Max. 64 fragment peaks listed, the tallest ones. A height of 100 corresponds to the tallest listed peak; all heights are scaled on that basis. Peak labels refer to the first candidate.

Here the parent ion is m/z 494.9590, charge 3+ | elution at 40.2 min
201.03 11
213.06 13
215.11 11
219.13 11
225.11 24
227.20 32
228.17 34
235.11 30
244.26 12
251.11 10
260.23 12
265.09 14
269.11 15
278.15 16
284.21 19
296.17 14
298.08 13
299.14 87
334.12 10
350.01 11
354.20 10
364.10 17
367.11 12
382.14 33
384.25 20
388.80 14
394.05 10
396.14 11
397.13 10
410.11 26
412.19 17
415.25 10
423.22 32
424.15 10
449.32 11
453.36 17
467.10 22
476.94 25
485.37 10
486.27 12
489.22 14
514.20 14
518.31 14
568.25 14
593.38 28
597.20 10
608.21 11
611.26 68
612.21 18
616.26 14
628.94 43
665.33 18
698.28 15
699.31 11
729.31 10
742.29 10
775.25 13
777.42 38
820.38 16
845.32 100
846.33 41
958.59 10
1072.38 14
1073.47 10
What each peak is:
| m/z | ion |
|---|---|
| 227.20 | b(2)+ |
| 278.15 | y(2)+ |
| 298.08 | b(3)+ |
| 396.14 | y(10)+++ |
| 423.22 | y(7)++ |
| 485.37 | b(9)++ |
| 489.22 | prec-H2O+++ |
| 514.20 | y(4)+ |
| 593.38 | y(10)++ or y(5)-H2O+ |
| 611.26 | y(5)+ |
| 612.21 | y(5)+ isotope |
| 628.94 | y(11)++ |
| 845.32 | y(7)+ |
| 846.33 | y(7)+ isotope |
| 958.59 | y(8)+ |
| 1072.38 | y(9)+ |
| 1073.47 | y(9)+ isotope |
What it could be:
1) LIAINIPHPHVMK - secure
Theoretical neutral mass: 1481.8541 Da
Precursor mass error: +0.7 ppm
Share of listed intensity explained: 37%
Bond coverage: 8 of 12
Source protein: AB hydrolase superfamily protein YfhM (yfhM, O31581)
Residues: 123-135
Measured neutral mass: 1481.855 Da

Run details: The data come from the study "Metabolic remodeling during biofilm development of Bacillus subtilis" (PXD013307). The sample was taken from Bacillus subtilis subsp. subtilis NCIB 3610 = ATCC 6051 = DSM 10. The sample: strain: NCIB 3610; material: pellicle biofilm cells; time: 32 h. Protease: trypsin. The data were collected using HCD fragmentation. Expect fragment mass errors of up to 0.5 m/z.